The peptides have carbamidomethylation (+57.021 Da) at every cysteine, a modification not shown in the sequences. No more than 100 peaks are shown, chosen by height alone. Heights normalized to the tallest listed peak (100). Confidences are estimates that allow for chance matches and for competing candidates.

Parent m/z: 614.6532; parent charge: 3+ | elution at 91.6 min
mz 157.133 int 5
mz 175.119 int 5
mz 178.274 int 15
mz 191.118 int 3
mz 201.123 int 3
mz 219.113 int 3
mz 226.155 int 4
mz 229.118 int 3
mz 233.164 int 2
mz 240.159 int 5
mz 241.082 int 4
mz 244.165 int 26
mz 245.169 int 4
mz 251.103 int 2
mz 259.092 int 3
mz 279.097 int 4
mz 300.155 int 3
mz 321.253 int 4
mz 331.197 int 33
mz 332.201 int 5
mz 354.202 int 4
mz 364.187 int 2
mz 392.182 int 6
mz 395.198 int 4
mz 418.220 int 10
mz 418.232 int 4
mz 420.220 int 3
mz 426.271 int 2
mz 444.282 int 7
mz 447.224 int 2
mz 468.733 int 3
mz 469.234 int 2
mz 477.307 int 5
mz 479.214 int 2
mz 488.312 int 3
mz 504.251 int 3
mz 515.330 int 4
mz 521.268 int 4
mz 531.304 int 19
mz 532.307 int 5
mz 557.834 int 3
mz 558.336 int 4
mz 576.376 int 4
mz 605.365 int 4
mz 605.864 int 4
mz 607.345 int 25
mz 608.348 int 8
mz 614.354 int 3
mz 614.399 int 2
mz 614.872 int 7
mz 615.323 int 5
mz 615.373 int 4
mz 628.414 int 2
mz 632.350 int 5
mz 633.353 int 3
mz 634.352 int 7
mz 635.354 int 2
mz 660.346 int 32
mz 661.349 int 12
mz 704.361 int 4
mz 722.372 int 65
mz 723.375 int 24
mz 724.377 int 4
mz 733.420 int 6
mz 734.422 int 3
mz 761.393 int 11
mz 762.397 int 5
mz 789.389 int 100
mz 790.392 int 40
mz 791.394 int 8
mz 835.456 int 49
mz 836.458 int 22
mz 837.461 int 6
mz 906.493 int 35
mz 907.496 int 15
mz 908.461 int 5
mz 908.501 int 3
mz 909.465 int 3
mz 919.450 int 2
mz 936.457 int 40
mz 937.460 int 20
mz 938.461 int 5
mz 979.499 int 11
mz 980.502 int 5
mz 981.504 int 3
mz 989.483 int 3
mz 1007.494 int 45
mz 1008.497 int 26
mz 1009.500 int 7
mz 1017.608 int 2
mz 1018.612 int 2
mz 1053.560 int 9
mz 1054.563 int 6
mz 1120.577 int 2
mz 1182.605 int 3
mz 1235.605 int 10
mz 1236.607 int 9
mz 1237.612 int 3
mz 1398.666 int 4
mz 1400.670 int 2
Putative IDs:
1) RNFLEEFAIDYLSPK (confidence 99%)
Precursor error: +1.0 ppm | Backbone bonds with an ion: 11 of 14 | From protein: Origin recognition complex subunit 2 (ORC2, P32833) | Residues: 323-337 | Measured neutral mass: 1840.938 Da | Order not fixed by the main ion series: R1-F3, P14-K15
Fragment assignments: 191.118 (internal FA-28), 201.123 (internal LS), 219.113 (internal FA), 226.155 (y2-18), 229.118 (internal ID), 241.082 (internal EE-18), 244.165 (y2), 245.169 (y2 13C), 251.103 (internal DY-28), 259.092 (internal EE), 279.097 (internal DY), 300.155 (internal AID), 331.197 (y3), 332.201 (y3 13C), 364.187 (internal YLS), 392.182 (internal IDY), 395.198 (b6^2), 418.220 (b3), 418.232 (y7^2), 426.271 (y4-18), 444.282 (y4), 447.224 (internal FAID), 468.733 (b7^2), 469.234 (b7^2 13C), 479.214 (internal DYLS), 504.251 (b8^2), 531.304 (b4), 532.307 (b4 13C), 607.345 (y5), 608.348 (y5 13C), 632.350 (a5), 633.353 (a5 13C), 660.346 (b5), 661.349 (b5 13C), 704.361 (y6-18), 722.372 (y6), 723.375 (y6 13C), 724.377 (y6 13C2), 761.393 (a6), 762.397 (a6 13C), 789.389 (b6), 790.392 (b6 13C), 791.394 (b6 13C2), 835.456 (y7), 836.458 (y7 13C), 837.461 (y7 13C2), 906.493 (y8), 907.496 (y8 13C), 908.461 (a7), 908.501 (y8 13C2), 909.465 (a7 13C), 936.457 (b7), 937.460 (b7 13C), 938.461 (b7 13C2), 979.499 (a8), 980.502 (a8 13C), 981.504 (a8 13C2), 989.483 (b8-18), 1007.494 (b8), 1008.497 (b8 13C), 1009.500 (b8 13C2), 1053.560 (y9), 1054.563 (y9 13C), 1120.577 (b9), 1182.605 (y10), 1235.605 (b10), 1236.607 (b10 13C), 1237.612 (b10 13C2), 1398.666 (b11)

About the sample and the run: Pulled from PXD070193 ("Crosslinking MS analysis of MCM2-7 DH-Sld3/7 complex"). The sample comes from Saccharomyces cerevisiae. Crosslinking mass spectrometry was used to check the 3D organisation of the phosphorylated MCM2-7 double hexamer bound to Sld3-Sld7, especially the flexible Sld3/7 regions, in support of cryo-EM models. A single BS3-crosslinked preparation was digested and fractionated by size exclusion chromatography, and each fraction was analysed by LC-MS/MS, with some fractions injected twice. Cleaved with trypsin. The data come from Orbitrap Fusion Lumos.